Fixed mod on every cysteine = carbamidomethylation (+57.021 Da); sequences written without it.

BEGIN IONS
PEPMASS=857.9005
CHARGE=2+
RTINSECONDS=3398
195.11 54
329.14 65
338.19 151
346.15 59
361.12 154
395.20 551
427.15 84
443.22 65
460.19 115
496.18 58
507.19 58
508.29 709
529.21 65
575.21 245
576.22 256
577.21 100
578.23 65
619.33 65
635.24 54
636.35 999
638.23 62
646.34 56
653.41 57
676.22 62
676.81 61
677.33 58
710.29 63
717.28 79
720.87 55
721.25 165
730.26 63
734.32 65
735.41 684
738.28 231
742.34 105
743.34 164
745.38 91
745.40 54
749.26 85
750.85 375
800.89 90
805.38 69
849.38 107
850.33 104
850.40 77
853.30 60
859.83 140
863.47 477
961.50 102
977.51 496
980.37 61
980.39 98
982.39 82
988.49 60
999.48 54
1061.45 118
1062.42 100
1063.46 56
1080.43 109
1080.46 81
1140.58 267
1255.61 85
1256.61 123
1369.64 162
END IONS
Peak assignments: 338.19 = y2 +YR, 395.20 = y3 +G, 508.29 = y4 +L, 636.35 = y5 +Q, 735.41 = y6 +V, 863.47 = y7 +Q, 977.51 = y8 +N, 1140.58 = y9 +Y, 1255.61 = y10 +D, 1369.64 = y11 +N, 750.85 = y12++ +M, 346.15 = b3 +DVM, 460.19 = b4 +N, 575.21 = b5 +D, 738.28 = b6 +Y, 980.39 = b8 +NQ, 619.33 = y5-NH3, 676.81 = y11-NH3++, 742.34 = y12-NH3++, 721.25 = b6-NH3, 1061.45 = b9-H2O, 1062.42 = b9-NH3, 710.29 = a6, 849.38 = precursor-NH3++, 361.12 = internal MND, 507.19 = internal NDYN, 1256.61 = y10 iso1
Candidate sequences:
1. DVMNDYNQVQLGYR (70%)
2. DVMNDYNQVQVAYR (30%)
Different peptides fit this precursor.

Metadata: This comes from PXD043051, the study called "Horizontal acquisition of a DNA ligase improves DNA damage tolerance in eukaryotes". The biological material was derived from Adineta vaga. The digesting enzyme was trypsin. MS/MS acquired on timsTOF Pro.